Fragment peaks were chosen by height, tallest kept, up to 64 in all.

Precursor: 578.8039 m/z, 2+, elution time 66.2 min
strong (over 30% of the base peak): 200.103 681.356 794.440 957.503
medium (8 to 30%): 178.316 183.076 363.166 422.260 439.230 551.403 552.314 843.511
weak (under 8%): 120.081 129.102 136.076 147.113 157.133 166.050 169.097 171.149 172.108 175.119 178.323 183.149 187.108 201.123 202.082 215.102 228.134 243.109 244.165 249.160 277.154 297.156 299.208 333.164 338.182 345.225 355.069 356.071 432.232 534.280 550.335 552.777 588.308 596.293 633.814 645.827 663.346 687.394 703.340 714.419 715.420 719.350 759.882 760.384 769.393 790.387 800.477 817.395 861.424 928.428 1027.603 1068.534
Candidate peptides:
* AQYLELTYR [99%]
Elemental formula: C53H81N13O16
Error: +0.7 ppm
Matched intensity: 56%
Order not shown by the fragments: A1-Q2
Peak assignments:
Y immonium 136.08
a2 172.11
y1 175.12
b2-NH3 183.08
b2 200.10
YL-CO internal 249.16
YL internal 277.15
y2 338.18
b3 363.17
y3 439.23
y8-H2O²⁺ 534.28
y4 552.31
y5-H2O 663.35
y5 681.36
y6 794.44
y7 957.50
y8-NH3 1068.53

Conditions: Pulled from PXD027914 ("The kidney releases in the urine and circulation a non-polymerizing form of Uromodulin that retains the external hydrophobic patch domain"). The sample: organism: Homo sapiens; method: Orbitrap Fusion Lumos, trypsin digest, EThcD. Protease for the digest: trypsin. Fragmentation: HCD.